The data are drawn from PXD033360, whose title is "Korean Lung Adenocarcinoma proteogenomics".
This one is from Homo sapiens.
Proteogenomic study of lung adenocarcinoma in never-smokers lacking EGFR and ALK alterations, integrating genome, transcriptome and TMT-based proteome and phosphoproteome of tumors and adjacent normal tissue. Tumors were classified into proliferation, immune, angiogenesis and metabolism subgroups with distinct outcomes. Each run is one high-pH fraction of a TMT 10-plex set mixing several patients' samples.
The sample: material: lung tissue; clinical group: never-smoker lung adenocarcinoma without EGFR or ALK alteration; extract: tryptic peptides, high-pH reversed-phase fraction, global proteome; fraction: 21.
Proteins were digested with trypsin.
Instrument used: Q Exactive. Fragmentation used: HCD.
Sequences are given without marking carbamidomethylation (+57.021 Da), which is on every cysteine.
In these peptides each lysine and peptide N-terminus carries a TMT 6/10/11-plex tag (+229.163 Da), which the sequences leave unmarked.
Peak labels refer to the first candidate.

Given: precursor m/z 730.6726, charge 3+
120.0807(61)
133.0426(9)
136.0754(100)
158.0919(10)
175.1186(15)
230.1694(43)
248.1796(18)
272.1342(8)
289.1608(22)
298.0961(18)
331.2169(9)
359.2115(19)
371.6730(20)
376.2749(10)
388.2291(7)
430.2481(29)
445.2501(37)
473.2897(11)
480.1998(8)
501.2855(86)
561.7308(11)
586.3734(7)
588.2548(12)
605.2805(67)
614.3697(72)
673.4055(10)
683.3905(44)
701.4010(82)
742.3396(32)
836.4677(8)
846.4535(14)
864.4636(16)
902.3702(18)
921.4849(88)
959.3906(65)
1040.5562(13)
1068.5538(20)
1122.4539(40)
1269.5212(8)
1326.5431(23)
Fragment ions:
- y1, 175.1186
- y3, 289.1608
- y4, 388.2291
- y5, 445.2501
- y6, 605.2805
- y7, 742.3396
- y7²⁺, 371.6730
- y8, 902.3702
- y9, 959.3906
- y9²⁺, 480.1998
- y10, 1122.4539
- y10²⁺, 561.7308
- y11, 1269.5212
- y12, 1326.5431
- b1, 359.2115
- b2, 430.2481
- b3, 501.2855
- b4, 614.3697
- b5, 701.4010
- b6, 864.4636
- b7, 921.4849
- b8, 1068.5538
- y1-NH3, 158.0919
- y3-NH3, 272.1342
- y6-NH3, 588.2548
- b5-H2O, 683.3905
- b6-H2O, 846.4535
- a1, 331.2169
- a3, 473.2897
- a4, 586.3734
- a5, 673.4055
- a6, 836.4677
- a8, 1040.5562
- int CH, 298.0961
- imm. F, 120.0807
- imm. C(cam), 133.0426
- imm. Y, 136.0754
- tag ion, 230.1694
Proposed peptide: EAALSYGFYGCHCGVGGR [confident, 99%]
Mods: only the fixed ones; Calculated monoisotopic mass: 2188.9985 Da; Precursor mass error: -1.2 ppm; Intensity explained: 98%; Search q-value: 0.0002; From protein: Phospholipase A2, membrane associated (PLA2G2A, P14555); Protein positions: 36-53; Species: Homo sapiens; Observed mass: 2188.996 Da; Stretches of unproven order: none